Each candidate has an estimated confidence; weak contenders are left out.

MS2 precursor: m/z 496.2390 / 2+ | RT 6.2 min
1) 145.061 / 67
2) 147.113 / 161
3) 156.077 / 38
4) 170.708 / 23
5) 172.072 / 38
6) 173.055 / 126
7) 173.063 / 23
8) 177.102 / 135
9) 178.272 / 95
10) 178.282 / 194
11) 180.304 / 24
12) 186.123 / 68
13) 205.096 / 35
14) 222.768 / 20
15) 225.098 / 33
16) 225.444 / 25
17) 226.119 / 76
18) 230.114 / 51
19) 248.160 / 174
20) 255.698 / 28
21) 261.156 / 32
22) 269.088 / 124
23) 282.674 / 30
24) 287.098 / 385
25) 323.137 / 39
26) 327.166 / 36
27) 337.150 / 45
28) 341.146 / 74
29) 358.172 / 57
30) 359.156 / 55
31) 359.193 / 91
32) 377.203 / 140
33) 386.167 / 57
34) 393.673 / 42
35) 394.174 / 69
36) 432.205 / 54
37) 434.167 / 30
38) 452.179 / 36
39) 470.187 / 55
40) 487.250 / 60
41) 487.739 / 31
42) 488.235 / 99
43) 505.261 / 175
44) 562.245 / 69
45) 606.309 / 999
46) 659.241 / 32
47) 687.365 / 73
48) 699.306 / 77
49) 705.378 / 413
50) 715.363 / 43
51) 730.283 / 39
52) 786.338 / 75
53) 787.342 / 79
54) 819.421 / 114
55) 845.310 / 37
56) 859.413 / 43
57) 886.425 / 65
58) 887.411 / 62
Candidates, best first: {"DGNVTQETK": "secure"}
Precursor error: +1.7 ppm | Intensity explained: 66% | Bonds covered: 7 of 8 | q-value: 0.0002 | Protein's organism: Homo sapiens | Order taken from the database: D1-G2
Fragment assignments:
1) 145.061 / 67 a2
2) 147.113 / 161 y1
3) 156.077 / 38 unassigned
4) 170.708 / 23 unassigned
5) 172.072 / 38 internal-GN
6) 173.055 / 126 b2
7) 173.063 / 23 unassigned
8) 177.102 / 135 unassigned
9) 178.272 / 95 unassigned
10) 178.282 / 194 unassigned
11) 180.304 / 24 unassigned
12) 186.123 / 68 unassigned
13) 205.096 / 35 unassigned
14) 222.768 / 20 unassigned
15) 225.098 / 33 unassigned
16) 225.444 / 25 unassigned
17) 226.119 / 76 unassigned
18) 230.114 / 51 internal-TQ
19) 248.160 / 174 y2
20) 255.698 / 28 unassigned
21) 261.156 / 32 unassigned
22) 269.088 / 124 b3-H2O
23) 282.674 / 30 unassigned
24) 287.098 / 385 b3
25) 323.137 / 39 unassigned
26) 327.166 / 36 unassigned
27) 337.150 / 45 unassigned
28) 341.146 / 74 internal-TQE-H2O
29) 358.172 / 57 a4
30) 359.156 / 55 internal-TQE
31) 359.193 / 91 y3-H2O
32) 377.203 / 140 y3
33) 386.167 / 57 b4
34) 393.673 / 42 unassigned
35) 394.174 / 69 unassigned
36) 432.205 / 54 unassigned
37) 434.167 / 30 unassigned
38) 452.179 / 36 unassigned
39) 470.187 / 55 b5-NH3
40) 487.250 / 60 y4-H2O
41) 487.739 / 31 unassigned
42) 488.235 / 99 y4-NH3
43) 505.261 / 175 y4
44) 562.245 / 69 unassigned
45) 606.309 / 999 y5
46) 659.241 / 32 unassigned
47) 687.365 / 73 y6-H2O
48) 699.306 / 77 unassigned
49) 705.378 / 413 y6
50) 715.363 / 43 unassigned
51) 730.283 / 39 unassigned
52) 786.338 / 75 unassigned
53) 787.342 / 79 unassigned
54) 819.421 / 114 y7
55) 845.310 / 37 unassigned
56) 859.413 / 43 y8-NH3
57) 886.425 / 65 unassigned
58) 887.411 / 62 unassigned

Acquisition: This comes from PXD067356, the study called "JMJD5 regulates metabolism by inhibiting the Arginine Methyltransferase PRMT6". The study covers Homo sapiens and Mus musculus. Enzymatic digestion was performed using trypsin. Fragmentation was carried out by HCD, with Orbitrap Fusion Lumos as the instrument.